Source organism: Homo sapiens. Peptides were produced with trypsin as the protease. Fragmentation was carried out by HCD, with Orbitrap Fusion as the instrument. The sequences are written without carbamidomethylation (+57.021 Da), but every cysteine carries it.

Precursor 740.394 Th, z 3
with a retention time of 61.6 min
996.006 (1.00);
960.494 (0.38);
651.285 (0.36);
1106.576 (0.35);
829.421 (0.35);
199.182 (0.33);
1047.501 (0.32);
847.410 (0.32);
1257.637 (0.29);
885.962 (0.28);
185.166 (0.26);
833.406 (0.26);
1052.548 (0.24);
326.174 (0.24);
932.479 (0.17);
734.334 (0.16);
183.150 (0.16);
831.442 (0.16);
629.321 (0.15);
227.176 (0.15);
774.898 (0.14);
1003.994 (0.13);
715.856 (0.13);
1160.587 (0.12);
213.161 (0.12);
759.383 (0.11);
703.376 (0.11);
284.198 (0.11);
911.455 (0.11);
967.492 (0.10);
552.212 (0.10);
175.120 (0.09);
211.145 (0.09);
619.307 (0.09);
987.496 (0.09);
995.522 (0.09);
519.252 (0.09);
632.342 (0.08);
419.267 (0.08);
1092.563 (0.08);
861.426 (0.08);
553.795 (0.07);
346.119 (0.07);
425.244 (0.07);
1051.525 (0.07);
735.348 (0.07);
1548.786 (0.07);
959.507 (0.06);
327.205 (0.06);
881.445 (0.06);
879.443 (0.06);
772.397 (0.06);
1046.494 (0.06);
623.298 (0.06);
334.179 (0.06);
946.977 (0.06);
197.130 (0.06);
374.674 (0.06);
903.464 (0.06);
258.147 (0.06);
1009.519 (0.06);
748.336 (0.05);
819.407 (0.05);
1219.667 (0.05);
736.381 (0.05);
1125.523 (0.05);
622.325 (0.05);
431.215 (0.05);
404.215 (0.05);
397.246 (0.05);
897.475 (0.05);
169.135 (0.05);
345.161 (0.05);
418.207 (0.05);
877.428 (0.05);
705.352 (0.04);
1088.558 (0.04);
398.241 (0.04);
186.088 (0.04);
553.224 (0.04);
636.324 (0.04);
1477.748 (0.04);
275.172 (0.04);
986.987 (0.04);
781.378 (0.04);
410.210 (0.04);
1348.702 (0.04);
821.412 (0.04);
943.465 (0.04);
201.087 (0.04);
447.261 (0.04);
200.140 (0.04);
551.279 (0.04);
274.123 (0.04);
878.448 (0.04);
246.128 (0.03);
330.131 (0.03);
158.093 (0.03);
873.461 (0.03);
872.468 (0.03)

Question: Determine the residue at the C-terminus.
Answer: That is lysine (K).

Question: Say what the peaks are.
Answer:
275.172: y2
404.215: y3
551.279: y4
622.325: y5
759.383: y6
872.468: y7
1009.519: y8
1106.576: y9
553.795: y9++
1219.667: y10
1348.702: y11
1477.748: y12
1548.786: y13
774.898: y13++
831.442: y14++
911.455: y15++
946.977: y16++
1003.994: y17++
213.161: b2
327.205: b3
398.241: b4
258.147: y2-NH3
1088.558: y9-H2O
185.166: a2

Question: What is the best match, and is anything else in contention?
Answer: LVNACLAEELPHIHAFEQK
Assignment confidence: very likely, 90%

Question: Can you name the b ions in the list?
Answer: b2, b3 and b4.

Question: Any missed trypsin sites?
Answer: No missed cleavages.

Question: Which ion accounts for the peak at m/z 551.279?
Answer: The signal at m/z 551.279 corresponds to y4, namely the last 4 residues (FEQK), charge 1+.

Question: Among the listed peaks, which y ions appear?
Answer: y2, y3, y4, y5, y6, y7, y8, y9, y10, y11, y12, y13, y14, y15, y16 and y17.